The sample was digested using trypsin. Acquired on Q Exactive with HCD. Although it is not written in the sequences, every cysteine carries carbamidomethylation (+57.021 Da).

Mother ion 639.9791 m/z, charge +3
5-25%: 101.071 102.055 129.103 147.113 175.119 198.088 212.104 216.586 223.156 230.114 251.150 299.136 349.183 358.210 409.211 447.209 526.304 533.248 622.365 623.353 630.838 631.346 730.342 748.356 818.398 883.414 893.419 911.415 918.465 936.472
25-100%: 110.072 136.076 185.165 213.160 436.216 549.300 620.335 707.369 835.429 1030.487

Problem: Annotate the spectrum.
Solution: 175.119 y1 +R; 349.183 y3 +SS; 436.216 y4 +S; 549.300 y5 +L; 620.335 y6 +A; 707.369 y7 +S; 835.429 y8 +Q; 936.472 y9 +T; 213.160 b2 +LV; 748.356 b7; 911.415 b8 +Y; 818.398 y8-NH3; 409.211 y8-H2O++; 918.465 y9-H2O; 730.342 b7-H2O; 185.165 a2; 212.104 int. TQ-H2O; 230.114 int. TQ; 101.071 immonium Q; 102.055 immonium E; 136.076 immonium Y

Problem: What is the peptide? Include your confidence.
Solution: LVTEM(+15.99)GTYATQSALSSSR (confidence 99%)